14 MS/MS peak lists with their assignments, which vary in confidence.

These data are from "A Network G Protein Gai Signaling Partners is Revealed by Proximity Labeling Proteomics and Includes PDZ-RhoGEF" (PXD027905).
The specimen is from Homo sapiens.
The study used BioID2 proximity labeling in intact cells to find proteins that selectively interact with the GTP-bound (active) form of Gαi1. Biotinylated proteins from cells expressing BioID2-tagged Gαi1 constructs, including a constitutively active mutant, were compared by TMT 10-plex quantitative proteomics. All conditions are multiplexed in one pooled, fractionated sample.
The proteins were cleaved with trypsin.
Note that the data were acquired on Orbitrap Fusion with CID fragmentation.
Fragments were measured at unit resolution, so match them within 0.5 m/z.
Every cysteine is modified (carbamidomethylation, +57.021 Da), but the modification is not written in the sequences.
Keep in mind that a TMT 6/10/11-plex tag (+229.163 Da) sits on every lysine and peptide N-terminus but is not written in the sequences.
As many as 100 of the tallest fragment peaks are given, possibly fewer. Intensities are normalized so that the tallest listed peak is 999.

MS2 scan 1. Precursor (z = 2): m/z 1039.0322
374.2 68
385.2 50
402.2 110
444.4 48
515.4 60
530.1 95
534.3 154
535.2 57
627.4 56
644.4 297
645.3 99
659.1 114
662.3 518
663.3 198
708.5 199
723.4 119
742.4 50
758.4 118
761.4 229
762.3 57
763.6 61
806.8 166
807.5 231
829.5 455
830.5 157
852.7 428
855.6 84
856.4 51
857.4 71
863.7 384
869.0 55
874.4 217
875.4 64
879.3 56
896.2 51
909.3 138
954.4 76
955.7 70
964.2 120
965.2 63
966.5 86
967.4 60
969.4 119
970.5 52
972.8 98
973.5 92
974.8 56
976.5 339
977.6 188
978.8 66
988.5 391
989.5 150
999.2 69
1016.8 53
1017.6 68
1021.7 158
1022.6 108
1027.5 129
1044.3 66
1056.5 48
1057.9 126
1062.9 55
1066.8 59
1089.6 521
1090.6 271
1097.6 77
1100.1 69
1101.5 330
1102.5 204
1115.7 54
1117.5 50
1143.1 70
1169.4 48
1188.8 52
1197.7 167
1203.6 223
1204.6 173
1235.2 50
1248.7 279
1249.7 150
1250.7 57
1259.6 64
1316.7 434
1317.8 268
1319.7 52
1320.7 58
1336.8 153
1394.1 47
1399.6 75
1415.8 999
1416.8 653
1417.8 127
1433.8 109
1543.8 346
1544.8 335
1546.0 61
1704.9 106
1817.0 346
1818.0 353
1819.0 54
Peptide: M(+15.99)PRQSMGGARTQQDLR (confidence 30%); MPRQSM(+15.99)GGARTQQDLR (confidence 20%)
The doubt is over which residue is modified.
Assignments for the leading candidate: 1101.5 (y_10); 1319.7 (y_12); 758.4 (b_4); 976.5 (b_6); 385.2 (y_3-H2O); 742.4 (y_6-H2O); 1027.5 (y_9-NH3); 977.6 (b_6 isotope); 1102.5 (y_10 isotope)

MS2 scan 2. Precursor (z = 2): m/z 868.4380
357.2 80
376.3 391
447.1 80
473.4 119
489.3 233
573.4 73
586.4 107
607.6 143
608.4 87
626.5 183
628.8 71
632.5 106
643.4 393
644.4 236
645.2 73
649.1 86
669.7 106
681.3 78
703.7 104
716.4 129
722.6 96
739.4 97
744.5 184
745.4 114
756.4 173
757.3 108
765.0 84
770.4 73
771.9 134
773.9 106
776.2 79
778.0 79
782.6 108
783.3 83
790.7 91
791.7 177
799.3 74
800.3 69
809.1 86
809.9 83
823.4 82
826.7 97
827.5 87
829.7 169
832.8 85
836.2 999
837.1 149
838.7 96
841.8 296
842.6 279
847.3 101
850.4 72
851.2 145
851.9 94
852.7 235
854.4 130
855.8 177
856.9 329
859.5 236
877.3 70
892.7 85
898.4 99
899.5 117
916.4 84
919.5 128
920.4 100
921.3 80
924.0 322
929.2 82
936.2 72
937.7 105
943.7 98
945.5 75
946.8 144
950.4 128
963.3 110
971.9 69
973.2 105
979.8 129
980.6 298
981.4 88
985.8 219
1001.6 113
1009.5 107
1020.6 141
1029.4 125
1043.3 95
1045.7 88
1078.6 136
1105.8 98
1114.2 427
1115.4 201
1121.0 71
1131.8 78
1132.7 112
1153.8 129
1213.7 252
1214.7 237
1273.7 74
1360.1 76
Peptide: none found

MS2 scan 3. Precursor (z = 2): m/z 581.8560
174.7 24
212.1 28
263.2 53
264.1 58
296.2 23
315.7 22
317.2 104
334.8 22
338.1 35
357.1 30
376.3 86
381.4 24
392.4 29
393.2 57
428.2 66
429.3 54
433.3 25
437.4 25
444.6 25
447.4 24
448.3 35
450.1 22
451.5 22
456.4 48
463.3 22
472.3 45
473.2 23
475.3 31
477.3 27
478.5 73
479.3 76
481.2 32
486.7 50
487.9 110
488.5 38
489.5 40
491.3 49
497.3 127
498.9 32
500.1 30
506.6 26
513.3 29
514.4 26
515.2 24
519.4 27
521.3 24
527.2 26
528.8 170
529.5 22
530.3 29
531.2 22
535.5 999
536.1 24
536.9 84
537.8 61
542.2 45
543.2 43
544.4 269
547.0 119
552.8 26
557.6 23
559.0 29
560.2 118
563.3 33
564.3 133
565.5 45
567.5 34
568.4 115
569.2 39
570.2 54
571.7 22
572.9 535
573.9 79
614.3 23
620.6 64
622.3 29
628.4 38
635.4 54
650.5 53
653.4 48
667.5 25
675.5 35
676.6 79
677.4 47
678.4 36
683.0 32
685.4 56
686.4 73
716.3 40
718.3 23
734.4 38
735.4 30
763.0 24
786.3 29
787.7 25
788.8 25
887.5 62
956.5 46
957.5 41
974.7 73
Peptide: not identified

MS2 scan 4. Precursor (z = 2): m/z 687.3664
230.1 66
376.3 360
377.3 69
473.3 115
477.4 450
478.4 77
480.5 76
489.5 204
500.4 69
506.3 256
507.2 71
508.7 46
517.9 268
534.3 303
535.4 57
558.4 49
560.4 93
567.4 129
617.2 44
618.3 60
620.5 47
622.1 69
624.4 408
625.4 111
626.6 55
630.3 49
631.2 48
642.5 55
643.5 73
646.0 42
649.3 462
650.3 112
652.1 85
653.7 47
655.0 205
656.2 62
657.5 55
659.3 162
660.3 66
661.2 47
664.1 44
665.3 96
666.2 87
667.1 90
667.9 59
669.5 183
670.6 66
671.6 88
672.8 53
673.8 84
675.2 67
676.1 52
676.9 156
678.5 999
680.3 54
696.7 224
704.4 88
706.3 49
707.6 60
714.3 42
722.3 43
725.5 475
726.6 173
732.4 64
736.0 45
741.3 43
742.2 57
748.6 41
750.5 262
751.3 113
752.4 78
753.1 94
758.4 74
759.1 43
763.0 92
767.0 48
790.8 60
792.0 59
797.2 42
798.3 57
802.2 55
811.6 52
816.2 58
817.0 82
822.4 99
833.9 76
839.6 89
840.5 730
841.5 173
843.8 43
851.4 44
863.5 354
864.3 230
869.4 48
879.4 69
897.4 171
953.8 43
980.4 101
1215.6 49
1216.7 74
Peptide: no confident match

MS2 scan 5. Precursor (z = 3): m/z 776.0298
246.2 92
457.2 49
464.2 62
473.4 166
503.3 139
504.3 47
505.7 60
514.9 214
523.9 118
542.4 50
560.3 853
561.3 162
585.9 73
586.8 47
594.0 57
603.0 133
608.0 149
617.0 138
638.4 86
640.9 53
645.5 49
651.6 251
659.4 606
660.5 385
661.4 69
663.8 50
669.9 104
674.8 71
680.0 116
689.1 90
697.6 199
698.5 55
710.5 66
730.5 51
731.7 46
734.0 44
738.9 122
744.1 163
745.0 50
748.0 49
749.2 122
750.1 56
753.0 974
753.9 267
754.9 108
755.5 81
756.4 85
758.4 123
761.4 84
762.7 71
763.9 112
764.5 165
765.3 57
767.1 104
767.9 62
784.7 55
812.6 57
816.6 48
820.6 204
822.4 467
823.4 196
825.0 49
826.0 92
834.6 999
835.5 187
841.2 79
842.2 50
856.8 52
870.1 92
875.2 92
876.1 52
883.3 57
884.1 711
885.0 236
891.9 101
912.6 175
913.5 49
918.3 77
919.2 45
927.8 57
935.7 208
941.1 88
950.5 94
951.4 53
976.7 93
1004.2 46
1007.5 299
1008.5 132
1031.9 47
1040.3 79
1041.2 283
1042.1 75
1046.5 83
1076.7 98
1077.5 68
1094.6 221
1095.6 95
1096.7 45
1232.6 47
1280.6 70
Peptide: unassigned

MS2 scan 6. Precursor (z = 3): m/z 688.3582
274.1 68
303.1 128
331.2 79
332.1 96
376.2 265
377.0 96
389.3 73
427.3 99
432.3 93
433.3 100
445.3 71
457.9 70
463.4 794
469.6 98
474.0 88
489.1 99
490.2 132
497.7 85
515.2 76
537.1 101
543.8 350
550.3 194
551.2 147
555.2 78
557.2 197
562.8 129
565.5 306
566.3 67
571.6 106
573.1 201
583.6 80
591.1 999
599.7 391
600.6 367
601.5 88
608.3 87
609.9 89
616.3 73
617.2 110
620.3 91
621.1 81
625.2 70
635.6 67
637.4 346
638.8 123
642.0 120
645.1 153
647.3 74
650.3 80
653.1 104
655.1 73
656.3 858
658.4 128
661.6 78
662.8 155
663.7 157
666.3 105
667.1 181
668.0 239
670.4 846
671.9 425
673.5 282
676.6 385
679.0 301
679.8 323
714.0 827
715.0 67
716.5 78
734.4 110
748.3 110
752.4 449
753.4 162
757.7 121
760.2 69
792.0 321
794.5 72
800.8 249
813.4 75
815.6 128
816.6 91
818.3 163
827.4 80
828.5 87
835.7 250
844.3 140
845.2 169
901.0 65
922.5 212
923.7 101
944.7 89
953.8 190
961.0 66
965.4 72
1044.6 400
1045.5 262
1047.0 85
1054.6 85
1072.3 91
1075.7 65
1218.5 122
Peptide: VHTQETSEGLDSSSK (confidence 80%)
Assignments: 376.2 (y_1); 550.3 (y_3); 637.4 (y_4); 752.4 (y_5); 433.3 (y_6++); 922.5 (y_7); 599.7 (b_9++); 656.3 (b_10++); 714.0 (b_11++); 757.7 (b_12++); 800.8 (b_13++); 844.3 (b_14++); 445.3 (y_2-H2O); 734.4 (y_5-H2O); 497.7 (b_7-H2O++); 792.0 (b_13-H2O++); 463.4 (y_2 or b_6++); 620.3 (y_10++ or y_4-NH3); 377.0 (y_1 isotope); 753.4 (y_5 isotope); 923.7 (y_7 isotope)

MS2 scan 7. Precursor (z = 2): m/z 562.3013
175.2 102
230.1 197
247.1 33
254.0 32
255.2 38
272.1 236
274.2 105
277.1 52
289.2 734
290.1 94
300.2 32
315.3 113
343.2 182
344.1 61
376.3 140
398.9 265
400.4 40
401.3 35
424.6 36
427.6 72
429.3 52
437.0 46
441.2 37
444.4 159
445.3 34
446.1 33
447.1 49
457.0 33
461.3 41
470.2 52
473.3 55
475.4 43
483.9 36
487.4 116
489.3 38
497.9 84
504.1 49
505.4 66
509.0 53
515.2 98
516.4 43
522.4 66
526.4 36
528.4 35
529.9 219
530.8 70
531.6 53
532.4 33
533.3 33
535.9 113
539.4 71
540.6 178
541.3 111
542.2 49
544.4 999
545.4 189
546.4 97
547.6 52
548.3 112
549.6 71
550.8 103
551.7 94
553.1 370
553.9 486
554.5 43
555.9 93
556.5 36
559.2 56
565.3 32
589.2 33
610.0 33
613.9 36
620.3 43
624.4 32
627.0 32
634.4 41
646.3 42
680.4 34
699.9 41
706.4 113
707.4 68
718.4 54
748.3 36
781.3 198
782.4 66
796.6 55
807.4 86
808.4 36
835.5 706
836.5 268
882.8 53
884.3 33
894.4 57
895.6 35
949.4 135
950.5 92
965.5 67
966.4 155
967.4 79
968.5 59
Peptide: no peptide assigned

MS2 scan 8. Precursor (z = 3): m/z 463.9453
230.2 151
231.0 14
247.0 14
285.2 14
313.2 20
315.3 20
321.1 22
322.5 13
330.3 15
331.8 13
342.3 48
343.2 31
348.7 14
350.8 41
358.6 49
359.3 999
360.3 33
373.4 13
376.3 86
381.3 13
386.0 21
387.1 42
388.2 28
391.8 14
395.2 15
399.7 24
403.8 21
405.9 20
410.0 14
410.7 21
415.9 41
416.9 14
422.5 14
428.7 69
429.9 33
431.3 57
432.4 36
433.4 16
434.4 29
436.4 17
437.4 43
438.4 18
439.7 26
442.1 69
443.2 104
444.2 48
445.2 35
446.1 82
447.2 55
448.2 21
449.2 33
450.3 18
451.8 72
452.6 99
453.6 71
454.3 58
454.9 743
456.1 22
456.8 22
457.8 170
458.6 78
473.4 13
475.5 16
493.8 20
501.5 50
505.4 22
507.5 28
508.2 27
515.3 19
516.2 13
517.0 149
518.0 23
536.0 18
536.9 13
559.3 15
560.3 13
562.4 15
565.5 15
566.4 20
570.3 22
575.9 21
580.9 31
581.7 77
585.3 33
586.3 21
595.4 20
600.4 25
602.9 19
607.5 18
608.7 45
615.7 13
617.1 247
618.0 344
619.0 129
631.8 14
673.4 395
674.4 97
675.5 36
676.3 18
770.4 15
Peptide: unknown

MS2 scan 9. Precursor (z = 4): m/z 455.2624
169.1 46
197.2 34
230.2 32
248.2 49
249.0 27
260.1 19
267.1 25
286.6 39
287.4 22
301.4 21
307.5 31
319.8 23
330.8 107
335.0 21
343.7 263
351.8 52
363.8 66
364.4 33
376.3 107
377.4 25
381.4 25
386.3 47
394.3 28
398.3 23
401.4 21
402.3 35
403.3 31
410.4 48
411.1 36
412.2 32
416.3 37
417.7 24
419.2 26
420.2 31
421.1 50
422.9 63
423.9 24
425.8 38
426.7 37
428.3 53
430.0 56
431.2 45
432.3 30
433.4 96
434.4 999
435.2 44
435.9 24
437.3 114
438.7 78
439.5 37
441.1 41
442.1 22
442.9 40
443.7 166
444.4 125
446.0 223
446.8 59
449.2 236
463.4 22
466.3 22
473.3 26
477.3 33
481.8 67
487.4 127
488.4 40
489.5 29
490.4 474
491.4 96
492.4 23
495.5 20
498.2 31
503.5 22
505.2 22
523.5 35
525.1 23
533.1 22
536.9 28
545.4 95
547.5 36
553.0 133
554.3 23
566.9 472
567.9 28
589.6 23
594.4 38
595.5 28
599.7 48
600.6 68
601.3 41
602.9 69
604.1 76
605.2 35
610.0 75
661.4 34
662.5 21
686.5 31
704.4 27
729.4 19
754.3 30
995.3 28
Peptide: TGVIEHEHPVNK (confidence 98%)
Modifications: only the fixed ones
Precursor error: +0.2 ppm
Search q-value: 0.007
Organism: Homo sapiens
Assignments: 376.3 (y_1); 490.4 (y_2); 686.5 (y_4); 343.7 (y_4++); 545.4 (y_7++); 487.4 (b_3); 729.4 (b_5); 566.9 (b_8++); 443.7 (b_10+++); 377.4 (y_1 isotope); 488.4 (b_3 isotope); 491.4 (y_2 isotope)

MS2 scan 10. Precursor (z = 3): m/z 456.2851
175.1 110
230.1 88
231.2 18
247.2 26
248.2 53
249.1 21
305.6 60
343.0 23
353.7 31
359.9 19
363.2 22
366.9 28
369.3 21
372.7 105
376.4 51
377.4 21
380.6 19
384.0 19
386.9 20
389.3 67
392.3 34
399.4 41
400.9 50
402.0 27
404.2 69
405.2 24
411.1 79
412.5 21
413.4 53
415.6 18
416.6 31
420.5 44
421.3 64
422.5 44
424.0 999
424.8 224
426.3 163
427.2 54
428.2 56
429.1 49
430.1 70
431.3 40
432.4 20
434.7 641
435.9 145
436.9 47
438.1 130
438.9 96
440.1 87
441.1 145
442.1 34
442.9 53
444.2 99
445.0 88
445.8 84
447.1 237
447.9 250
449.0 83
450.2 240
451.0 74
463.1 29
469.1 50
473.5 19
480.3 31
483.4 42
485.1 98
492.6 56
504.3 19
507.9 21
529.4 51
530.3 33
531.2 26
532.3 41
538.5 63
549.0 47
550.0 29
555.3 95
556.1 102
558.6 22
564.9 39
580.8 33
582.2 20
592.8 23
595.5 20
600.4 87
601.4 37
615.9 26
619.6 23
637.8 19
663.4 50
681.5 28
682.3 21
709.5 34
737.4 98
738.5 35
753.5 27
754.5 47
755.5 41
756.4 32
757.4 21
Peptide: no peptide assigned

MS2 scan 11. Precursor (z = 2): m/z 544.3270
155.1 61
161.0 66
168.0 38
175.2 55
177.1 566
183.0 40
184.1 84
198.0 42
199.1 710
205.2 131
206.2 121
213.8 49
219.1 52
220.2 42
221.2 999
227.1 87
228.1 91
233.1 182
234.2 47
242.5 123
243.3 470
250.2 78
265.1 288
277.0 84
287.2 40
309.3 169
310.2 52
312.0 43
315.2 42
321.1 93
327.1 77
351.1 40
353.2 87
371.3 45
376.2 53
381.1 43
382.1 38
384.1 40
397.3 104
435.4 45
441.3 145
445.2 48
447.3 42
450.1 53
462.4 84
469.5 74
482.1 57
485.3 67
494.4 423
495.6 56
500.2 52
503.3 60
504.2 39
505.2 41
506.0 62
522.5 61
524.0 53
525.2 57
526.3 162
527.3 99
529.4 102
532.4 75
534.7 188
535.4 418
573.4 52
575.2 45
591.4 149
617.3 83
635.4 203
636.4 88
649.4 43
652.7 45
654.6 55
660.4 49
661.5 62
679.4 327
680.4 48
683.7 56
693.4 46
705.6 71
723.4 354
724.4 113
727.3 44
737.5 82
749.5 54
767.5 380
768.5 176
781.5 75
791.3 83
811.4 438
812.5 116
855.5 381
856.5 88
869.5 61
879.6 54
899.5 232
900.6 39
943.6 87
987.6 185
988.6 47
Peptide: no peptide assigned

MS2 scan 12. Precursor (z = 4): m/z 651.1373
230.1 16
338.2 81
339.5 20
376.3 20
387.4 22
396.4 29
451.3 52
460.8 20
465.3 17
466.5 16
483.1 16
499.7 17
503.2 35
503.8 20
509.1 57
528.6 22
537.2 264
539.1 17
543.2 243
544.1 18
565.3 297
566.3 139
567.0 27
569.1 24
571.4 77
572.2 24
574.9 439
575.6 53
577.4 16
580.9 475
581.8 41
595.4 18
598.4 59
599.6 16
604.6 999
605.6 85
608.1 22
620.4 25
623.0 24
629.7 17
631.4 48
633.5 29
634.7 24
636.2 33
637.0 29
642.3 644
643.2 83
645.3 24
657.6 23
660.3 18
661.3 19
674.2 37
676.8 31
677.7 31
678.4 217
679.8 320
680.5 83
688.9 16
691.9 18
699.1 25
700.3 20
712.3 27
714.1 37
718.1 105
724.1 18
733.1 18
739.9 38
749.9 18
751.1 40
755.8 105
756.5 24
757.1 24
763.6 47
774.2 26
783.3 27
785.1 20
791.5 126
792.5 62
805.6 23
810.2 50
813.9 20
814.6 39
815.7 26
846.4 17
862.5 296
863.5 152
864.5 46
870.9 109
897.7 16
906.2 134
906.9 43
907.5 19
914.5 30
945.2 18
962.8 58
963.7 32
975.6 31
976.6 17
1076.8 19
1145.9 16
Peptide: none found

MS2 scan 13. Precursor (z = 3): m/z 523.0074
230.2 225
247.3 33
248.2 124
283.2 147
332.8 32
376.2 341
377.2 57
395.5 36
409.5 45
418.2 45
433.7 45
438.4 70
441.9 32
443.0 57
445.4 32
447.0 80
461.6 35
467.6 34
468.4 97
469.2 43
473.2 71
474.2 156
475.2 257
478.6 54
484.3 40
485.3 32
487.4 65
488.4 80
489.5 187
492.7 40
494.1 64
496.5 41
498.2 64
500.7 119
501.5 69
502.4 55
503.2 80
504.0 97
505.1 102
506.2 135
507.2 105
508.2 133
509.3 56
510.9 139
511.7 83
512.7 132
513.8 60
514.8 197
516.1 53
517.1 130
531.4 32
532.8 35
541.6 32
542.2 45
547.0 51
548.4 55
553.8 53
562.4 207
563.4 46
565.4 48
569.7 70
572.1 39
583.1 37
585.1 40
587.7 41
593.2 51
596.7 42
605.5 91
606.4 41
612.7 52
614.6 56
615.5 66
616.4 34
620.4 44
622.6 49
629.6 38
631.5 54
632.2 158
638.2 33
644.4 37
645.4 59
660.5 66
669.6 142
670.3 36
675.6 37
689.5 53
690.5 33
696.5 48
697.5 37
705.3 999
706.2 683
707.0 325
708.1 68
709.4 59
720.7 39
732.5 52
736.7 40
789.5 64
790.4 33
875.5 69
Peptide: VRPPVGGISVK (confidence 75%)
Assignments: 376.2 (y_1); 475.2 (y_2); 562.4 (y_3); 732.5 (y_5); 789.5 (y_6); 517.1 (parent-H2O+++); 377.2 (y_1 isotope); 563.4 (y_3 isotope); 790.4 (y_6 isotope)

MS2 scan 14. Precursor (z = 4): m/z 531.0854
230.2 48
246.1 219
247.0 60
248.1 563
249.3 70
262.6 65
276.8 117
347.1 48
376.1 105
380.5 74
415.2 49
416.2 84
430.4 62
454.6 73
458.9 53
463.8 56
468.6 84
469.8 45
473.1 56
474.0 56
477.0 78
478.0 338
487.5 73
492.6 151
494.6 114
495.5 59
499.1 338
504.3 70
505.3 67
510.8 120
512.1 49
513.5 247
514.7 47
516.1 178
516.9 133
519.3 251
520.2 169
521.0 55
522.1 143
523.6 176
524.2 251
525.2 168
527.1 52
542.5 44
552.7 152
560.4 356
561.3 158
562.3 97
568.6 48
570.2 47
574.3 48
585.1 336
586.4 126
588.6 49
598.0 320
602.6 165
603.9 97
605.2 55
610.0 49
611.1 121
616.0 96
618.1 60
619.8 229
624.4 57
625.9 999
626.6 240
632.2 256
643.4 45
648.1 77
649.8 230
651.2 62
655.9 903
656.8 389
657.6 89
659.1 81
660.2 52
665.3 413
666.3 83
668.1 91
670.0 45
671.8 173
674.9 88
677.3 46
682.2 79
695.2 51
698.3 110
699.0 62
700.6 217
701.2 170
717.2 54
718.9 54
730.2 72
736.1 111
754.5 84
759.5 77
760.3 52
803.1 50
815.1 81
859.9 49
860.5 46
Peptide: unassigned